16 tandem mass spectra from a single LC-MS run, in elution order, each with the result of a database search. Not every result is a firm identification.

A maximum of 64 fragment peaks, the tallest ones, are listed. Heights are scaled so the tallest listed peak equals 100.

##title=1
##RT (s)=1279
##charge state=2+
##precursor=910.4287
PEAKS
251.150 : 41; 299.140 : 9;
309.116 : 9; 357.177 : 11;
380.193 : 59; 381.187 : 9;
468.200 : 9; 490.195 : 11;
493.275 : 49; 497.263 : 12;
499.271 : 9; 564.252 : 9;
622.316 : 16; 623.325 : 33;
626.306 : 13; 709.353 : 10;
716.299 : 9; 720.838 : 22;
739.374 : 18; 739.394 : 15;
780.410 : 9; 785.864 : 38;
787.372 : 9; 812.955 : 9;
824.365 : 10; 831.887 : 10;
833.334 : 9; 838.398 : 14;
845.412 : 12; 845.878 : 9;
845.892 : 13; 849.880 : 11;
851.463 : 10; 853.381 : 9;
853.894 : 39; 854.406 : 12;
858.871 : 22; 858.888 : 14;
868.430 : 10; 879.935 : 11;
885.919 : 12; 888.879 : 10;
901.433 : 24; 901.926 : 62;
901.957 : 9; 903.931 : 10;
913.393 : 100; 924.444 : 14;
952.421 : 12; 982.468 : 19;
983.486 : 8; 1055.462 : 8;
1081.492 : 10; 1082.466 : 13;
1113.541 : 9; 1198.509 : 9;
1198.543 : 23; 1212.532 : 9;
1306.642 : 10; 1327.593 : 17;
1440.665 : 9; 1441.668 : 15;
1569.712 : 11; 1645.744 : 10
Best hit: IHELESENELEQH(+57.02)R - 70% or anything else - 30%
Annotation:
251.150  b(2)
357.177  int. NEL
380.193  b(3)
468.200  b(8)-NH3++
493.275  b(4)
497.263  y(3)
622.316  b(5)
626.306  y(4)
709.353  b(6)
720.838  y(11)++
739.394  y(5)
838.398  b(7)
853.894  y(13)++
868.430  y(6)
901.433  p-H2O++
901.926  p-NH3++
924.444  a(8)
952.421  b(8)
982.468  y(7)
1081.492  b(9)
1198.543  y(9)
1327.593  y(10)
1440.665  y(11)
1441.668  y(11) isotope
1569.712  y(12)
1645.744  b(13)

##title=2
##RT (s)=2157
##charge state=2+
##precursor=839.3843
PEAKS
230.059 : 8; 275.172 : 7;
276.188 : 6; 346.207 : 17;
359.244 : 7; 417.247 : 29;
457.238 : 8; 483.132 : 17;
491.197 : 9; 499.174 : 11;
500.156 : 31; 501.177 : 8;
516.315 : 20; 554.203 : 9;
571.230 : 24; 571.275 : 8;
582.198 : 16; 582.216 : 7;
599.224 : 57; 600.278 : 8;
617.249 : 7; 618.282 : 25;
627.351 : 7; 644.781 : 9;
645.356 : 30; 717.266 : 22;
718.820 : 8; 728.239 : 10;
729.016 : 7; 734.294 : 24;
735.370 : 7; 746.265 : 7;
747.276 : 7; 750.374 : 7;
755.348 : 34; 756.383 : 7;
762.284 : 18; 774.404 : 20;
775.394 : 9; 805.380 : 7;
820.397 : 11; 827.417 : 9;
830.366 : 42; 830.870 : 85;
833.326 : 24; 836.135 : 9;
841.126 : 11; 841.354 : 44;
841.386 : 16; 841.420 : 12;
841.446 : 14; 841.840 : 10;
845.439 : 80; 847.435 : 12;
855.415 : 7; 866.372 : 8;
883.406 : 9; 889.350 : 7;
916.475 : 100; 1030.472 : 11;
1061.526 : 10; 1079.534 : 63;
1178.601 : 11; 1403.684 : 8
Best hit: C(+57.02)NQN(-17.03)VYAAEEVAAAGK - 30% or C(+57.02)N(-17.03)QNVYAAEEVAAAGK - 25% or C(+57.02)NQ(-17.03)NVYAAEEVAAAGK - 20% or anything else - 25%
Positional isomers that this scan does not fully resolve.
Annotation (best match):
275.172  y(3)
346.207  y(4)
417.247  y(5)
483.132  b(4)-NH3
500.156  b(4)
516.315  y(6)
571.230  a(5)
582.198  b(5)-NH3
599.224  b(5)
627.351  y(7)-H2O
645.356  y(7)
734.294  a(6)
756.383  y(8)-H2O
762.284  b(6)
774.404  y(8)
827.417  y(9)-H2O
830.366  p-H2O++
830.870  p-NH3++
833.326  b(7)
845.439  y(9)
916.475  y(10)
1061.526  y(11)-H2O
1079.534  y(11)
1178.601  y(12)
1403.684  y(14)

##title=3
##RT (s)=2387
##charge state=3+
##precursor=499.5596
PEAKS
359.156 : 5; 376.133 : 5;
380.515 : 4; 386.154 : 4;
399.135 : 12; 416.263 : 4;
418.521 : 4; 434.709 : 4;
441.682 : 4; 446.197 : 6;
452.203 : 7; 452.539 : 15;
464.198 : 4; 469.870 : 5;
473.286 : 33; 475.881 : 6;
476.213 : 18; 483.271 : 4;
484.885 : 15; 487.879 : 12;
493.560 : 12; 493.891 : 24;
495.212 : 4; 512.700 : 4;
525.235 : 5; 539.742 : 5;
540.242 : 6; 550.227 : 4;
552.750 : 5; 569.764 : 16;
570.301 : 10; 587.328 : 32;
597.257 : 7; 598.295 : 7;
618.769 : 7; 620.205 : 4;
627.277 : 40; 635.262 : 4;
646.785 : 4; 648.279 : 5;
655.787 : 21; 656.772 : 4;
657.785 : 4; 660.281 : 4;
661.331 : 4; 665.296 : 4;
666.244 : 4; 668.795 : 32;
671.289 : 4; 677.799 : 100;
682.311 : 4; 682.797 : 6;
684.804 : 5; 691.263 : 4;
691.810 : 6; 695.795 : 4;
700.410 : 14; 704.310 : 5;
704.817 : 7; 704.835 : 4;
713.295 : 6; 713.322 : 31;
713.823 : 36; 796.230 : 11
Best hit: AATDAEAELNGLQR with a calcium ion in place of two protons (+37.947 Da); the site is not settled - 90%
Annotation:
359.156  b(4)
416.263  y(3)
418.521  y(11)+++
452.203  y(12)+++
473.286  y(4)
475.881  y(13)+++
493.560  p-H2O+++
493.891  p-NH3+++
525.235  y(9)-H2O++
569.764  y(10)++
570.301  y(5)-NH3
587.328  y(5)
618.769  y(11)-NH3++
627.277  y(11)++
668.795  y(12)-H2O++
677.799  y(12)++
700.410  y(6)
704.310  y(13)-H2O++
704.817  y(13)-NH3++
713.322  y(13)++
713.823  y(13)++ isotope

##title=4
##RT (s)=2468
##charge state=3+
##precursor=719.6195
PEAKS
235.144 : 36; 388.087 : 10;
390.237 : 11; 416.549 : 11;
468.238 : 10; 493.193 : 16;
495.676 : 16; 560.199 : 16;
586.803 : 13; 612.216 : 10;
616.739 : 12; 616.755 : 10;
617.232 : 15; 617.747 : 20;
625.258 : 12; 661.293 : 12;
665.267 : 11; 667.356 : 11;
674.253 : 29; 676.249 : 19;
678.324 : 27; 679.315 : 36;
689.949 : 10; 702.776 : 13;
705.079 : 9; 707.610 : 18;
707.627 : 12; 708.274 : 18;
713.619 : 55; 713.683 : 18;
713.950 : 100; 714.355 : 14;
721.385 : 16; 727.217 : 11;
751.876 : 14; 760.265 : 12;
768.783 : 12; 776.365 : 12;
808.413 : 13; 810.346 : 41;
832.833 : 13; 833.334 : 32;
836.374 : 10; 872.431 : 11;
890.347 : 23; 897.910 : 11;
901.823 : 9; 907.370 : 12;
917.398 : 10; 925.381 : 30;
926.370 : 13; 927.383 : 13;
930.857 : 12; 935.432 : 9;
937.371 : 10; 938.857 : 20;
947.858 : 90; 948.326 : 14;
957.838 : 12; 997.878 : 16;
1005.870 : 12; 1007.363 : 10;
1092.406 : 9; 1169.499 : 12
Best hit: none found

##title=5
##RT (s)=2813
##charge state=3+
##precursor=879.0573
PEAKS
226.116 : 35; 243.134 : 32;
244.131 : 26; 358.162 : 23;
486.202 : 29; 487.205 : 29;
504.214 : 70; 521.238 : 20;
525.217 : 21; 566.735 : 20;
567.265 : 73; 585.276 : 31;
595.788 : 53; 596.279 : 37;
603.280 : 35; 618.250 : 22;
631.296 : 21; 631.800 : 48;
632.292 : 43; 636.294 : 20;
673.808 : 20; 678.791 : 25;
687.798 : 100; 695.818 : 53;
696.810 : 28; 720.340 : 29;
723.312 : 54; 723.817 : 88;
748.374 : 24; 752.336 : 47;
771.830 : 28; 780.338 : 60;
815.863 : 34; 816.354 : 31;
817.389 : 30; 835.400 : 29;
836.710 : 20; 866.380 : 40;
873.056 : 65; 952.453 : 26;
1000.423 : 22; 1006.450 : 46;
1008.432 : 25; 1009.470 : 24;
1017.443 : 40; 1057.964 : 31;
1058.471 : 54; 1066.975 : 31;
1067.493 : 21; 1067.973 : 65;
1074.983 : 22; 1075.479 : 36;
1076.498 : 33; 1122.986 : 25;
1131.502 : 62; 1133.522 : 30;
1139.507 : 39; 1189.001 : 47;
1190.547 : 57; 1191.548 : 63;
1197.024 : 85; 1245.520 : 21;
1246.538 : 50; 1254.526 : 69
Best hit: ELDEMNDRLEEAGGATS(-18.01)SQVEMNK - 35% or ELDEMNDRLEEAGGAT(-18.01)SSQVEMNK - 30% or ELDEMNDRLEEAGGATSS(-18.01)QVEMNK - 20%
Positional isomers that this scan does not fully resolve.
Annotation (best match):
243.134  b(2)
244.131  y(2)-NH3
358.162  b(3)
487.205  b(4)
504.214  y(4)-NH3
521.238  y(4)
567.265  y(11)++
595.788  y(12)++
603.280  y(5)-NH3
618.250  b(5)
631.296  y(13)++
678.791  b(11)-H2O++
687.798  b(11)++
695.818  y(14)++
723.312  b(12)++
723.817  b(12)++ isotope
748.374  y(6)
771.830  b(14)-NH3++
780.338  b(14)++
815.863  b(15)++
817.389  y(7)-H2O
835.400  y(7)
866.380  b(16)++
873.056  p-H2O+++
952.453  y(18)++
1008.432  b(19)++
1009.470  y(19)++
1057.964  b(20)++
1058.471  b(20)++ isotope
1074.983  y(20)++
1075.479  y(20)++ isotope
1076.498  y(10)
1133.522  y(11)
1139.507  y(21)++
1190.547  y(12)
1191.548  y(12) isotope
1197.024  y(22)++
1245.520  b(10)

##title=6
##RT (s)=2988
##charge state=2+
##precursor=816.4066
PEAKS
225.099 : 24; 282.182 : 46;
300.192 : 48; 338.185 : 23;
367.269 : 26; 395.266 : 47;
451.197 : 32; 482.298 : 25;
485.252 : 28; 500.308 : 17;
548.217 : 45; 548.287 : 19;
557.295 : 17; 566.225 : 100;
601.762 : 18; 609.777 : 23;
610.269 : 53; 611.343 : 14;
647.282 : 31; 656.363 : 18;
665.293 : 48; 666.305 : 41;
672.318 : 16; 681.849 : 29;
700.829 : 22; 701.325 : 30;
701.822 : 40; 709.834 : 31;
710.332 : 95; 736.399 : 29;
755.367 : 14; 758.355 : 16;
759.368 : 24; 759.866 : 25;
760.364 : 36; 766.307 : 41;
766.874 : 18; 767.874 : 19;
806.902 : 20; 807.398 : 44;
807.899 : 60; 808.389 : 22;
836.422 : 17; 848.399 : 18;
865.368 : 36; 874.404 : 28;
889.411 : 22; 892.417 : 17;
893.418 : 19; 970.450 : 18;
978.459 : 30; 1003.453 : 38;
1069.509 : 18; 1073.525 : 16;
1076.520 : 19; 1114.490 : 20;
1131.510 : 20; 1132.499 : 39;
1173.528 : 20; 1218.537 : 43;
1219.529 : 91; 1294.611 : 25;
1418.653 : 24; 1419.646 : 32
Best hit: LVSLSEQ(-17.03)NLVDC(+57.02)SGK - 70% or LVSLSEQN(-17.03)LVDC(+57.02)SGK - 5% or anything else - 25%
Positional isomers that this scan does not fully resolve.
Annotation (best match):
282.182  b(3)-H2O
300.192  b(3)
395.266  b(4)-H2O
451.197  y(4)
482.298  b(5)-H2O
500.308  b(5)
548.217  y(5)-H2O
566.225  y(5)
601.762  y(11)-NH3++
610.269  y(11)++
611.343  b(6)-H2O
647.282  y(6)-H2O
665.293  y(6)
701.325  y(13)-H2O++
701.822  y(13)-NH3++
710.332  y(13)++
759.866  y(14)++
760.364  y(7)-H2O
807.398  p-H2O++
807.899  p-NH3++
836.422  b(8)-H2O
874.404  y(8)-H2O
892.417  y(8)
893.418  y(8) isotope
1003.453  y(9)
1114.490  y(10)-H2O
1132.499  y(10)
1219.529  y(11)
1419.646  y(13)

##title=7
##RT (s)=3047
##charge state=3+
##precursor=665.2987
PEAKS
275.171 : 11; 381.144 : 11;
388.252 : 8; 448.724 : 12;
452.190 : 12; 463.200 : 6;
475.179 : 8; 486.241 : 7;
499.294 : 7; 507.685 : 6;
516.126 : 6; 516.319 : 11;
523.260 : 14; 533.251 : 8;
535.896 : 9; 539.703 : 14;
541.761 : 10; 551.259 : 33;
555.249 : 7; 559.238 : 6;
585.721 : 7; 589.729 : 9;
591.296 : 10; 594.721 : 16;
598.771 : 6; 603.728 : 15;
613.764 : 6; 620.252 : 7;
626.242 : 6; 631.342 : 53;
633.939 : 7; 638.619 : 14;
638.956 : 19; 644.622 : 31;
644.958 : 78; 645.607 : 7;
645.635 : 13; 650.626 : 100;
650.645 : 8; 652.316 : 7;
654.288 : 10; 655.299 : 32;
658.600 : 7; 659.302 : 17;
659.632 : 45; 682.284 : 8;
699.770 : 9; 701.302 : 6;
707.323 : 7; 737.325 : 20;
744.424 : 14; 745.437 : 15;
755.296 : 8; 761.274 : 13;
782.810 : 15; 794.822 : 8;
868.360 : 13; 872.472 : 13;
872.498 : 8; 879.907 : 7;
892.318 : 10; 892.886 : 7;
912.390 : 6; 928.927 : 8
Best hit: HQDAVTEMGEQIDQLQK and an aluminium ion in place of three protons (+23.958 Da), position not fixed by the fragments - 90%
Annotation:
275.171  y(2)
381.144  b(3)
388.252  y(3)
452.190  b(4)
499.294  y(4)-NH3
516.319  y(4)
523.260  a(5)
533.251  b(5)-H2O
541.761  y(9)++
551.259  b(5)
598.771  y(10)-NH3++
631.342  y(5)
652.316  b(6)
659.302  p-H2O+++
659.632  p-NH3+++
682.284  b(12)++
744.424  y(6)
794.822  b(14)-H2O++
872.472  y(7)
912.390  b(8)
928.927  y(16)++

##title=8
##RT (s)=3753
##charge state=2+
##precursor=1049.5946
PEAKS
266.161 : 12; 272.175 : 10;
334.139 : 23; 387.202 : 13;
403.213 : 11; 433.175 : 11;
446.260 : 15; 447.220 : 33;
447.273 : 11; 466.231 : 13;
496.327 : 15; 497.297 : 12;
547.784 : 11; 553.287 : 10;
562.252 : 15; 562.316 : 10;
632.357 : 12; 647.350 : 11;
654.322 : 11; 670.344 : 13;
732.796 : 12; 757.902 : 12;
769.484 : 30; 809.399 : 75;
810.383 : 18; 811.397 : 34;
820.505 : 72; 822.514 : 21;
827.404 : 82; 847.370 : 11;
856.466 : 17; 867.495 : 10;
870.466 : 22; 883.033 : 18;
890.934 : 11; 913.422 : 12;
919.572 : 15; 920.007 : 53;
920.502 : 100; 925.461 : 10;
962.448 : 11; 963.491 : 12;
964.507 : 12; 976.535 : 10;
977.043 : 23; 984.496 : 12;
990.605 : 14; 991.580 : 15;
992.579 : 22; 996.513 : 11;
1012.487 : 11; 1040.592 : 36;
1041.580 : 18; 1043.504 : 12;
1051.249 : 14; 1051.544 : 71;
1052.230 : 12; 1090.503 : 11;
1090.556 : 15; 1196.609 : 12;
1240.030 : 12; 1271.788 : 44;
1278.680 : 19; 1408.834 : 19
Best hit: none found

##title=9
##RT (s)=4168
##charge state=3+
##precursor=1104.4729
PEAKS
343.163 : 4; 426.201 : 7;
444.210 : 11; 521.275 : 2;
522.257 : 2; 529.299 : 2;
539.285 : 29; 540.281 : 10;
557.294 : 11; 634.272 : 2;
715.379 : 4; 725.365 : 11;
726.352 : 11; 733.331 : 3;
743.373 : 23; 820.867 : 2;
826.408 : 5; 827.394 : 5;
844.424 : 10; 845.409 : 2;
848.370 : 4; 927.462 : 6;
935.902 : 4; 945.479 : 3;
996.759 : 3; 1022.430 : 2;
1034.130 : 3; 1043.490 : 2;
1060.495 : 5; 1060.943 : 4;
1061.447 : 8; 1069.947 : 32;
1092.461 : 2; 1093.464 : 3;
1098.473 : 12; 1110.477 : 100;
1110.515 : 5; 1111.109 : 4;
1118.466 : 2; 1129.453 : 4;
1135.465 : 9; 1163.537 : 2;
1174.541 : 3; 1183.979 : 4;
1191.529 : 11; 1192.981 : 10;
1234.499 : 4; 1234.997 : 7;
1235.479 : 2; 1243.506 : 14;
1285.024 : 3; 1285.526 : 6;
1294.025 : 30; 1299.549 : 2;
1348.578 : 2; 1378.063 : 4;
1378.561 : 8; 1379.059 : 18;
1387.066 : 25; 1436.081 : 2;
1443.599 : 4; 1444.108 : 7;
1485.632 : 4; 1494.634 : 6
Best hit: DNLTLWTTDMPGDND(-18.01)NAHNEVQDVDDEQK - 15% or DNLTLWTTDMPGD(-18.01)NDNAHNEVQDVDDEQK - 15% or anything else - 70%
Positional isomers that this scan does not fully resolve.
Annotation (best match):
343.163  b(3)
426.201  b(4)-H2O
444.210  b(4)
529.299  a(5)
539.285  b(5)-H2O
557.294  b(5)
634.272  y(5)
715.379  a(6)
725.365  b(6)-H2O
726.352  b(6)-NH3
733.331  y(6)
743.373  b(6)
820.867  y(14)++
826.408  b(7)-H2O
827.394  b(7)-NH3
844.424  b(7)
848.370  y(7)
927.462  b(8)-H2O
945.479  b(8)
1060.495  b(9)
1060.943  y(19)++
1061.447  y(19)++ isotope
1098.473  p-H2O+++
1163.537  a(10)
1183.979  y(21)++
1191.529  b(10)
1234.499  y(22)++
1234.997  y(22)++ isotope
1285.024  y(23)++
1285.526  y(23)++ isotope
1378.063  y(24)++
1378.561  y(24)++ isotope
1379.059  y(24)++ 2nd isotope
1443.599  b(13)-NH3

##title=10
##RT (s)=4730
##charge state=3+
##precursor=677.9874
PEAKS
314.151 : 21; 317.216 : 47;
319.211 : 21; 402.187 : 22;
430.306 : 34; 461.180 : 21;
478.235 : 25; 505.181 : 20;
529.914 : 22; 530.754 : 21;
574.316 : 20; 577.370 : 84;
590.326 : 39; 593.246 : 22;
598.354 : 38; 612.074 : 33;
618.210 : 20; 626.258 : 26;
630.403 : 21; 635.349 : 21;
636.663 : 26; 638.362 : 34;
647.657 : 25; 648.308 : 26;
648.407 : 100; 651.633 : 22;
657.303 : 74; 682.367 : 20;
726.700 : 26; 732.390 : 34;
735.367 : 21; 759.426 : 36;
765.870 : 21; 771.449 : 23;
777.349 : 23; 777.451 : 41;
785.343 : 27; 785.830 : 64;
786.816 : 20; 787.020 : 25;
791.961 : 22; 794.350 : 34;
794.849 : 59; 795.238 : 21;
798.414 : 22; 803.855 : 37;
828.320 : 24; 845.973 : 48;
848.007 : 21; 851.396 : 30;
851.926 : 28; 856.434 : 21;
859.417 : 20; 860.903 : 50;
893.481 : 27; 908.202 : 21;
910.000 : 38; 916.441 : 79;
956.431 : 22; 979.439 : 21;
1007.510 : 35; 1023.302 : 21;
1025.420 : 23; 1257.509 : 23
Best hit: AELLYEGPQDDEAFLGIK, carrying an aluminium ion in place of three protons (+23.958 Da) at an undetermined site - 40% or anything else - 60%
Annotation:
317.216  y(3)
430.306  y(4)
577.370  y(5)
590.326  b(5)
648.407  y(6)
759.426  y(7)-H2O
777.451  y(7)
794.350  y(14)-H2O++
794.849  y(14)-NH3++
851.396  y(15)-NH3++
916.441  y(16)++
1007.510  y(9)

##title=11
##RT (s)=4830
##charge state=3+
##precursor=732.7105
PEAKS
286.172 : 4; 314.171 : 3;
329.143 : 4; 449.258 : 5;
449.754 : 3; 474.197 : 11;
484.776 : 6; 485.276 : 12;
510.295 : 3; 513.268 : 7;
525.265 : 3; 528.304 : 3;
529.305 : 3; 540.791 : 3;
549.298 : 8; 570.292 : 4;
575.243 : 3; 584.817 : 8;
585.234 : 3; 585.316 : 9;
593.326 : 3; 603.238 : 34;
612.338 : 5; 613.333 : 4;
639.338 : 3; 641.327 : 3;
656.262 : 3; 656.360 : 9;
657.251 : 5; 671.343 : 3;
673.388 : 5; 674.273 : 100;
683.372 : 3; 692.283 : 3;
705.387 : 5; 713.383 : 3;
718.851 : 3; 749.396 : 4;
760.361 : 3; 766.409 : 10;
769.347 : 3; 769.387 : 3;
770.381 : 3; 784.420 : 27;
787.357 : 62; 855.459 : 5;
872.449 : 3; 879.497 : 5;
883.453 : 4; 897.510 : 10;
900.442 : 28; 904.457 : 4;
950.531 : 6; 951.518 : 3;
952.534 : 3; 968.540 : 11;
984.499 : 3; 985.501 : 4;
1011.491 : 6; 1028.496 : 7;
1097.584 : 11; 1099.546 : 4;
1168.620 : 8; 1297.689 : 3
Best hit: IATLEQQLAEAQLIAEDS(-18.01)DR - 35% or IATLEQQLAEAQLIAED(-18.01)SDR - 25% or IATLEQQLAEAQLIAEDSD(-18.01)R - 25% or anything else - 15%
Positional isomers that this scan does not fully resolve.
Annotation (best match):
314.171  int. LAE
329.143  int. EAQ
474.197  y(4)
510.295  b(5)-H2O
528.304  b(5)
603.238  y(5)
639.338  b(6)-NH3
656.262  y(6)-H2O
656.360  b(6)
657.251  y(6)-NH3
674.273  y(6)
766.409  b(7)-H2O
769.347  y(7)-H2O
784.420  b(7)
787.357  y(7)
879.497  b(8)-H2O
897.510  b(8)
900.442  y(8)
950.531  b(9)-H2O
951.518  b(9)-NH3
968.540  b(9)
1028.496  y(9)
1097.584  b(10)
1099.546  y(10)
1168.620  b(11)

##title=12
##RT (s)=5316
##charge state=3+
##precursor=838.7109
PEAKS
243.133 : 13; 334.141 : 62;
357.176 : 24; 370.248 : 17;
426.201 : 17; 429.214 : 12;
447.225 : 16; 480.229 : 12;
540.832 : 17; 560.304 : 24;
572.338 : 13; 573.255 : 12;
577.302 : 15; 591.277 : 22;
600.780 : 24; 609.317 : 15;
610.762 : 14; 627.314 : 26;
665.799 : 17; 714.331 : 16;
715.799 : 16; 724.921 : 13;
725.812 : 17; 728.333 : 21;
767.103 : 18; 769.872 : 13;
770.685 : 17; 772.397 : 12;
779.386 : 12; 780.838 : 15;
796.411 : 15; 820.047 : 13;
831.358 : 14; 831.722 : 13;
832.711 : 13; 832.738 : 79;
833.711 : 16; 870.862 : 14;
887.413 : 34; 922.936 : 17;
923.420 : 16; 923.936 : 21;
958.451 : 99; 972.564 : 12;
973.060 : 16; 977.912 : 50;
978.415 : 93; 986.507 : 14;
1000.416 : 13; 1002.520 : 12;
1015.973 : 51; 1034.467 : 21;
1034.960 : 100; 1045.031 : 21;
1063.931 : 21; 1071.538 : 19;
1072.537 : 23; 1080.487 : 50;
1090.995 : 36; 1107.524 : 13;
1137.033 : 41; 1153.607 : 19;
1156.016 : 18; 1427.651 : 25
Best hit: unassigned

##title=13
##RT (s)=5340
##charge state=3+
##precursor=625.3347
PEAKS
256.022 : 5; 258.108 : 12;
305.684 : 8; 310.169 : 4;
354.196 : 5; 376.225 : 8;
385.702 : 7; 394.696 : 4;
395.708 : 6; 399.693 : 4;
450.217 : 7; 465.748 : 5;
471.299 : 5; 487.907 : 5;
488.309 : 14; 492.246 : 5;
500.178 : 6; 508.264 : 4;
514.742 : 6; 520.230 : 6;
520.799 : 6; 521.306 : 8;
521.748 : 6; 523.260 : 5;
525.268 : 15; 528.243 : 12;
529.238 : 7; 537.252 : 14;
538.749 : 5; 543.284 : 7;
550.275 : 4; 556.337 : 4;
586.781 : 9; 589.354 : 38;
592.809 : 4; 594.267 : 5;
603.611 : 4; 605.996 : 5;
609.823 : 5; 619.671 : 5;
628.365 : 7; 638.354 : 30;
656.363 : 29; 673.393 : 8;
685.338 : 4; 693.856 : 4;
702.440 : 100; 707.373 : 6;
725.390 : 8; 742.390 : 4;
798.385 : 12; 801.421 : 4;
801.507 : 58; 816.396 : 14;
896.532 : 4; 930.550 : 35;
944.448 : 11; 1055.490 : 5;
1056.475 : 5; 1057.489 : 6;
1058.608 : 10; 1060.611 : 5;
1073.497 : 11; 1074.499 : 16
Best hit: ELK(+57.02)DIC(+57.02)QEVLTLLDK - 60% or anything else - 40%
Annotation:
258.108  int. QE
399.693  b(6)-H2O++
488.309  y(4)
520.799  y(9)-H2O++
525.268  b(4)-H2O
528.243  b(8)-H2O++
537.252  b(8)++
543.284  b(4)
586.781  b(9)++
589.354  y(5)
609.823  y(10)++
628.365  a(5)
638.354  b(5)-H2O
656.363  b(5)
685.338  b(11)-NH3++
693.856  b(11)++
702.440  y(6)
798.385  b(6)-H2O
801.507  y(7)
816.396  b(6)
930.550  y(8)
944.448  b(7)
1055.490  b(8)-H2O
1056.475  b(8)-NH3
1058.608  y(9)
1073.497  b(8)

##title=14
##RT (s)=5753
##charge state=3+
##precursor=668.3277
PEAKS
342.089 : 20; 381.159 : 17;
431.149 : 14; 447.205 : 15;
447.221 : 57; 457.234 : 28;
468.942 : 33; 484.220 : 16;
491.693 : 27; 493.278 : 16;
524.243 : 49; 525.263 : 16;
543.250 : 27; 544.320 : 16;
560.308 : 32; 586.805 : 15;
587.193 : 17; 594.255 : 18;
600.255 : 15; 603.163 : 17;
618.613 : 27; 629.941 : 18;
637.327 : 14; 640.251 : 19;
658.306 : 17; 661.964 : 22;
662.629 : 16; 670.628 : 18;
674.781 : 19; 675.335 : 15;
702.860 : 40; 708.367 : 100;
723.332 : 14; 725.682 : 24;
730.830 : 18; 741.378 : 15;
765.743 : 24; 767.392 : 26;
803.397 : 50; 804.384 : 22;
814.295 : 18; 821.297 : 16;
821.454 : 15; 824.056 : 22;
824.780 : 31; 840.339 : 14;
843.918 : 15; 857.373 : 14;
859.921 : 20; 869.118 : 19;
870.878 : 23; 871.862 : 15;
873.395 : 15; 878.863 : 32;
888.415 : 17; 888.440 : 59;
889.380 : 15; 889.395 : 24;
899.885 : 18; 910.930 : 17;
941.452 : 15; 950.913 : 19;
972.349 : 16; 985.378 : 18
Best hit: NLADEIK(+57.02)DLMDQLGEGGK - 25% or (+57.02)-NLADEIKDLMDQLGEGGK - 5% or anything else - 70%
Positional isomers that this scan does not fully resolve.
Annotation (best match):
447.221  y(5)
543.250  b(5)
560.308  y(6)
658.306  b(11)++
803.397  y(8)
843.918  y(15)-H2O++
888.415  y(16)++

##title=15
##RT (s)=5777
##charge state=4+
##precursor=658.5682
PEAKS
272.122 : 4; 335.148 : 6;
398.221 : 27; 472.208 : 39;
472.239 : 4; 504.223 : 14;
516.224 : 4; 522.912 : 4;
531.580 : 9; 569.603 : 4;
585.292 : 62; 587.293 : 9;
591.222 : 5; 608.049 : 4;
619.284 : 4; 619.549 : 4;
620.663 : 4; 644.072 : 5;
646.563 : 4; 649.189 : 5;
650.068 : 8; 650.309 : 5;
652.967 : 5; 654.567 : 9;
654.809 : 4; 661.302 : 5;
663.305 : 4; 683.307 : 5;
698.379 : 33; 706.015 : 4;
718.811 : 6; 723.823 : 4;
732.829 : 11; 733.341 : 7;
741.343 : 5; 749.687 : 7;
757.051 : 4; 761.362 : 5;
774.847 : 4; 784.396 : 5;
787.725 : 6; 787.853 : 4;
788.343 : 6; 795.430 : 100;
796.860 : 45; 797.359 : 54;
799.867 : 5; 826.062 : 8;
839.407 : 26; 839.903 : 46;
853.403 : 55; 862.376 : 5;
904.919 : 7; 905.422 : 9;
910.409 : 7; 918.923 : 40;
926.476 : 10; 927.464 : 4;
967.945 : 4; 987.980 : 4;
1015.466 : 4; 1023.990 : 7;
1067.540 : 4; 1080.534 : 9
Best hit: GVDLDQLLDLNTEQLMPLLHC(+57.02)R with a calcium ion in place of two protons (+37.947 Da); the site is not settled - 35% or GVDLDQLLDLNTEQLMPLIHC(+57.02)R with a calcium ion in place of two protons (+37.947 Da) (unlocalised) - 5% or anything else - 60%
The sequence fits with Ile and with Leu.
Annotation (best match):
272.122  b(3)
335.148  y(2)
398.221  y(6)++
472.208  y(3)
472.239  int. TEQL
585.292  y(4)
619.549  y(20)++++
698.379  y(5)
749.687  y(18)+++
795.430  y(6)
926.476  y(7)

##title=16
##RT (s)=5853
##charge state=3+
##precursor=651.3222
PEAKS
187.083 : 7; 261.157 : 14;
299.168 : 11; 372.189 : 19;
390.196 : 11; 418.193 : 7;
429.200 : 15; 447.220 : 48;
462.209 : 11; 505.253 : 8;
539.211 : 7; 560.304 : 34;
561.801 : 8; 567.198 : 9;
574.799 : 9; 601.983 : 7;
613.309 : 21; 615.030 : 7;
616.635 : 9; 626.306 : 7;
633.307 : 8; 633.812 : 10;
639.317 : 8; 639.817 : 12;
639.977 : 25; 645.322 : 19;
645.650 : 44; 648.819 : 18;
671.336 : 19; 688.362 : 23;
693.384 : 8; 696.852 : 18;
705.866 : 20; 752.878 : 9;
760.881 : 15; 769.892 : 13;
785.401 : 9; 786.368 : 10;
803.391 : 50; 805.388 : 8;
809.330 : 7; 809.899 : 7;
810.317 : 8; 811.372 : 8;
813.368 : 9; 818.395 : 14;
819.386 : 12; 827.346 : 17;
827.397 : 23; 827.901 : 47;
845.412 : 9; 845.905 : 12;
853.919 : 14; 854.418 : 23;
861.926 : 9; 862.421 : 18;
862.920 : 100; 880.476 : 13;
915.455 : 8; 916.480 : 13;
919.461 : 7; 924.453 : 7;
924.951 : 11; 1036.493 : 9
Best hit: NLADEIKDLIDQLGEGGK + an aluminium ion in place of three protons (+23.958 Da) (site open) - 90%
Annotation:
261.157  y(3)
299.168  b(3)
372.189  y(4)-H2O
390.196  y(4)
429.200  int. LADE
447.220  y(5)
462.209  b(8)++
560.304  y(6)
613.309  y(17)+++
639.817  y(12)-H2O++
645.322  p-H2O+++
645.650  p-NH3+++
648.819  y(12)++
671.336  y(7)-NH3
688.362  y(7)
696.852  y(13)-NH3++
760.881  y(14)-H2O++
769.892  y(14)++
786.368  y(8)-NH3
803.391  y(8)
818.395  y(15)-H2O++
827.397  y(15)++
853.919  y(16)-H2O++
854.418  y(16)-NH3++
862.920  y(16)++
916.480  y(9)
919.461  y(17)++
1036.493  b(9)

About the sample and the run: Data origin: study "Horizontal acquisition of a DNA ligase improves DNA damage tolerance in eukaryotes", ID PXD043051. Sample origin: Adineta vaga. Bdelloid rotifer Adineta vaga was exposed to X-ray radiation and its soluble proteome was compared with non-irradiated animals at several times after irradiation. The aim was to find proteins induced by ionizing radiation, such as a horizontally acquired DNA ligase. Recorded for this sample: material: whole animal soluble protein extract. Enzyme: trypsin. Mass spectrometer: timsTOF Pro.